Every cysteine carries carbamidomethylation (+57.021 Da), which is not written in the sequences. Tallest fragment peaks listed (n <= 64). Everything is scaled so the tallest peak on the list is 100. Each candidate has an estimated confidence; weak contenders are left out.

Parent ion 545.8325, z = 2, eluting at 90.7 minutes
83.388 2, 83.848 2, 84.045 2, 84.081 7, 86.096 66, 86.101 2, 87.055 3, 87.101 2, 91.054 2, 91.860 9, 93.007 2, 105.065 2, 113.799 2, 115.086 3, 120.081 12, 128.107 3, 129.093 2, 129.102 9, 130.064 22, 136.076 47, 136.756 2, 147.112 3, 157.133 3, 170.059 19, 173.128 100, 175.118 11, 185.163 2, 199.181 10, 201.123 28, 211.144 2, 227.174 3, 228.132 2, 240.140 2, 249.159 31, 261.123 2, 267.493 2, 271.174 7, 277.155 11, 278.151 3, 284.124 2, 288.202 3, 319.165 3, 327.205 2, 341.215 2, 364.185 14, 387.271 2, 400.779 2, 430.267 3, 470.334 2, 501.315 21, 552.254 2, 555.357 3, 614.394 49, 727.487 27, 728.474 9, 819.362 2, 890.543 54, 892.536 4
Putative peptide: SIYILNVIR
Confidence: 0.99
PTMs: none
Formula: C51H87N13O13
Intensity explained: 76%
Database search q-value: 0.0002
Source protein: Uncharacterized protein YGR117C (YGR117C, P53270)
Protein positions: 465-473
Species: Saccharomyces cerevisiae
Order taken from the database: S1-I2
Interpreted peaks:
86.096 → immonium L/I
87.055 → immonium N
87.101 → immonium L/I+i
136.076 → immonium Y
173.128 → a(2)
175.118 → y(1)
199.181 → int. IL-28
201.123 → b(2)
227.174 → int. IL
228.132 → int. LN
249.159 → int. IY-28
271.174 → y(2)-17
277.155 → int. IY
288.202 → y(2)
341.215 → int. ILN
364.185 → b(3)
387.271 → y(3)
501.315 → y(4)
614.394 → y(5)
727.487 → y(6)
890.543 → y(7)

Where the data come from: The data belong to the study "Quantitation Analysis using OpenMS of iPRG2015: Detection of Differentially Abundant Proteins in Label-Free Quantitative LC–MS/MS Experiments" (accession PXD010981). Biological source: Saccharomyces cerevisiae. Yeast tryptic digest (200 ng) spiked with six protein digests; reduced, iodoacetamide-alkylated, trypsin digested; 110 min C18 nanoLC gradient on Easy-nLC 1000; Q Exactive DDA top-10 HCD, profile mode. Digest: trypsin. The peptide ions were fragmented by HCD; the mass spectrometer was Q Exactive.